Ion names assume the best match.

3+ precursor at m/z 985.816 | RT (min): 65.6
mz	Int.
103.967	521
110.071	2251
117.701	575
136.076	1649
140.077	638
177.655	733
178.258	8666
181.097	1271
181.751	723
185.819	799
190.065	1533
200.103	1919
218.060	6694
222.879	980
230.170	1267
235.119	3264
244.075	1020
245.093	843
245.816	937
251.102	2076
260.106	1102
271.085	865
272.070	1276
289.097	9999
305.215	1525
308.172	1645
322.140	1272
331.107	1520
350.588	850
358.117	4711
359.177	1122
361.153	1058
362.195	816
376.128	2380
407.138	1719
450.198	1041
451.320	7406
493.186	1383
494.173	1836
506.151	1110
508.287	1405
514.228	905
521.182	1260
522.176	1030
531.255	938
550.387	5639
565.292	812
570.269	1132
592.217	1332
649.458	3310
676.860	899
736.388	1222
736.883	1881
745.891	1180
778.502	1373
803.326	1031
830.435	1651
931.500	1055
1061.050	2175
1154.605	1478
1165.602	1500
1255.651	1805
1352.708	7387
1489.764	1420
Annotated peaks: y1 = 451.320; y2 = 550.387; y3 = 649.458; y4 = 778.502; y7 = 1154.605; y8 = 1255.651; y9 = 1352.708; y9++ = 676.860; y10 = 1489.764; y12++ = 830.435; b2 = 218.060; b3 = 289.097; b4 = 376.128; y10-H2O++ = 736.388; b3-H2O = 271.085; b4-H2O = 358.117; b5-H2O = 521.182; b6-H2O = 592.217; a2 = 190.065; AQ internal = 200.103; HP internal = 235.119; SY internal = 251.102; MQ internal = 260.106; GIH internal = 308.172; ASY internal = 322.140; QVM internal = 359.177; MQT internal = 361.153; SYAQ internal = 450.198; immonium H = 110.071; immonium Y = 136.076; tag ion = 305.215; y10-H2O++ isotope = 736.883
Possible identities:
#1 C(cam)GASYAQVMQTVGIHPTC(cam)SEEVVK(tmtpro)	99%
Mods: carbamidomethylation on C1, carbamidomethylation on C18 and a TMTpro tag on K24; Monoisotopic mass: 2954.4261 Da; Share of listed intensity explained: 66%; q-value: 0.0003; Protein: Thioredoxin reductase 2, mitochondrial (Txnrd2, Q9JLT4); Species: Mus musculus

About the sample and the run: The sample originates from Mus musculus. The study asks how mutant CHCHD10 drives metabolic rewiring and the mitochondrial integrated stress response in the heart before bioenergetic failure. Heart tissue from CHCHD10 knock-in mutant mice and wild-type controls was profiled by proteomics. Conditions of this sample: material: heart. The digestion used trypsin. The measurements used Orbitrap Fusion Lumos as the mass spectrometer and HCD for fragmentation.